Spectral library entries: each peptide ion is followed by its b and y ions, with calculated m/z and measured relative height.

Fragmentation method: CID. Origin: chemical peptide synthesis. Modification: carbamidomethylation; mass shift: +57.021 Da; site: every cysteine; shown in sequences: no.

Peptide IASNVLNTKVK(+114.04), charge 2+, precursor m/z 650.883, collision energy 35
185.13 10 b2
261.16 390 y1
272.16 20 b3
360.22 270 y2
386.20 40 b4
408.75 50 y6++
458.28 20 y7++
471.27 10 b9++
485.27 450 b5
488.32 190 y3
515.31 30 y8++
520.81 60 b10++
558.82 410 y9++
589.37 330 y4
594.34 320 y10++
598.36 240 b6
703.41 579 y5
712.40 80 b7
813.45 60 b8
816.49 999 y6
915.56 140 y7
941.54 170 b9
1029.61 50 y8
1040.61 450 b10
1116.64 60 y9

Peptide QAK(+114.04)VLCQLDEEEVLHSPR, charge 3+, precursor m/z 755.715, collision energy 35
248.63 20 y4++
272.17 50 y2
305.18 20 y5++
327.70 10 b5++
354.71 30 y6++
359.20 250 y3
407.72 10 b6++
419.23 50 y7++
442.24 30 b3
483.75 60 y8++
496.26 370 y4
528.29 10 b8++
541.31 20 b4
548.28 120 y9++
585.80 10 b9++
605.79 110 y10++
609.35 200 y5
650.32 20 b10++
654.39 20 b5
662.33 140 y11++
708.42 90 y6
714.84 50 b11++
726.36 220 y12++
779.36 20 b12++
806.38 440 y13++
814.42 10 b6
828.90 10 b13++
837.46 60 y7
862.92 999 y14++
912.45 589 y15++
942.48 10 b7
953.97 20 b15++
966.50 60 y8
997.49 20 b16++
1033.52 70 y16++
1055.57 10 b8
1069.04 40 y17++
1095.54 30 y9
1210.57 40 y10
1323.65 20 y11

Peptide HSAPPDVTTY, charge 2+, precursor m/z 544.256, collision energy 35
182.08 200 y1
283.13 400 y2
384.18 350 y3
403.20 100 b8++
453.72 999 b9++
605.27 50 b6
704.34 599 b7
792.38 50 y7
805.38 500 b8
906.43 450 b9

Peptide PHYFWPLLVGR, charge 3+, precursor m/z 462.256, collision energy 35
175.12 20 y1
222.65 80 y4++
232.14 150 y2
235.12 30 b2
327.72 719 y6++
331.21 490 y3
366.17 430 b5++
398.18 20 b3
414.70 789 b6++
420.76 50 y7++
444.29 999 y4
471.24 290 b7++
494.29 10 y8++
527.78 410 b8++
545.25 80 b4
557.38 220 y5
575.82 20 y9++
577.31 240 b9++
605.82 20 b10++
654.43 240 y6
731.33 350 b5
941.47 90 b7
1054.55 10 b8

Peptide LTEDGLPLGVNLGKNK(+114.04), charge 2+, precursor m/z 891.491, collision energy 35
261.16 20 y1
375.20 50 y2
459.21 40 b4
503.29 30 y3
516.23 20 b5
560.32 100 y4
577.34 90 y10++
629.31 80 b6
633.88 30 y11++
662.39 60 y12++
673.40 80 y5
719.90 50 y13++
726.37 10 b7
761.42 10 b15++
784.43 70 y14++
787.44 240 y6
834.95 100 y15++
839.45 50 b8
943.53 190 y8
995.54 70 b10
1056.62 30 y9
1109.58 20 b11
1153.67 999 y10
1222.67 50 b12
1266.75 20 y11
1279.69 10 b13
1323.77 90 y12
1407.78 30 b14
1438.80 10 y13
1521.83 30 b15

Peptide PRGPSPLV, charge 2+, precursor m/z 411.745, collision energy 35
254.16 30 b2
296.66 350 b6++
328.22 130 y3
353.21 999 b7++
495.27 200 b5
569.33 20 y6
705.40 190 b7

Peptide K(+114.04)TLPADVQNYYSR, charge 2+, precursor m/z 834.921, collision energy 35
262.15 10 y2
344.19 50 b2
425.21 60 y3
457.28 320 b3
588.28 50 y4
606.79 20 y10++
625.37 30 b5
663.33 110 y11++
702.32 80 y5
704.35 10 b11++
740.39 80 b6
747.86 20 b12++
929.45 130 y7
967.52 30 b8
1044.47 60 y8
1081.56 20 b9
1115.51 30 y9
1212.56 999 y10
1244.63 40 b10
1325.65 180 y11
1407.69 30 b11
1426.70 20 y12
1494.72 10 b12

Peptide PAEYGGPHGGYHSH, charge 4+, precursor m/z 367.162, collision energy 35
156.08 80 y1
169.10 110 b2
190.59 50 y3++
200.76 160 y5+++
243.11 100 y2
265.45 50 y7+++
272.12 10 y4++
298.14 220 b3
316.81 100 y9+++
329.14 110 y6++
335.81 180 y10+++
380.17 40 y3
390.17 180 y11+++
397.67 110 y7++
405.18 10 b8++
408.51 60 b12+++
433.69 30 b9++
437.52 70 b13+++
446.20 130 y8++
456.86 110 y13+++
461.20 40 b4
462.20 90 b10++
474.71 140 y9++
503.22 450 y10++
518.22 20 b5
543.74 40 b11++
575.25 140 b6
584.75 999 y11++
649.27 80 y12++
657.27 40 y6

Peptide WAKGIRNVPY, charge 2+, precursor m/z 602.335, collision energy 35
182.08 30 y1
258.12 50 b2
279.13 729 y2
378.20 20 y3
386.22 30 b3
409.73 20 y7++
413.74 20 b7++
443.24 40 b4
463.27 130 b8++
473.78 529 y8++
492.25 20 y4
509.30 120 y9++
511.80 210 b9++
556.32 60 b5
648.35 150 y5
712.43 60 b6
761.43 90 y6
818.45 589 y7
826.47 30 b7
925.54 999 b8
946.55 150 y8
1017.58 50 y9
1022.59 20 b9

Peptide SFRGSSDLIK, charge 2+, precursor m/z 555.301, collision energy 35
235.11 20 b2
260.20 90 y2
360.20 10 y7++
369.16 30 b7++
373.28 390 y3
391.21 50 b3
425.71 80 b8++
438.25 30 y8++
482.25 30 b9++
511.79 20 y9++
535.26 10 b5
575.34 10 y5
622.29 10 b6
719.39 110 y7
737.32 979 b7
850.41 829 b8
963.49 999 b9